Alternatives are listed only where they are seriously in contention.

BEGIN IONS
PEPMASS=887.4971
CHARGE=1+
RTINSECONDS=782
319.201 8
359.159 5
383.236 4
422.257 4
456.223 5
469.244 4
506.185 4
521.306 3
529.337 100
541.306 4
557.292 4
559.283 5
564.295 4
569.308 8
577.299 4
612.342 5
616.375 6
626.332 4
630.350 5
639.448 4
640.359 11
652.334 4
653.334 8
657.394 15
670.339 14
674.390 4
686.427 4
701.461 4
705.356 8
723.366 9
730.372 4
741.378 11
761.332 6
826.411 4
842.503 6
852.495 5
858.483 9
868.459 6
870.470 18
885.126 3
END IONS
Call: TEQPLTAK
Assignment confidence: confident
Chemical formula: C38H66N10O14
Calculated mass: 886.4760 Da
Precursor error: +15.6 ppm
Explained intensity: 65%
Bond coverage: 6 of 7
Neutral mass: 886.490 Da
Fragment ions:
* 319.201 = y3
* 359.159 = b3
* 383.236 = int. PLTA
* 456.223 = b4
* 529.337 = y5
* 541.306 = a5
* 569.308 = b5
* 640.359 = y6-NH3
* 652.334 = b6-H2O
* 653.334 = b6-NH3
* 657.394 = y6
* 670.339 = b6
* 723.366 = b7-H2O
* 741.378 = b7
* 870.470 = precursor-NH3

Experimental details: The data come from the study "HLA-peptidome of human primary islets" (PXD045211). Sample from Homo sapiens. Conditions of this sample: material: pancreatic islets; clinical group: non-diabetic donor; treatment: none (untreated); extract: HLA class I-bound peptides (W6/32 immunoprecipitation). Which protease was used? None; the peptides were measured undigested. Data were collected on timsTOF SCP.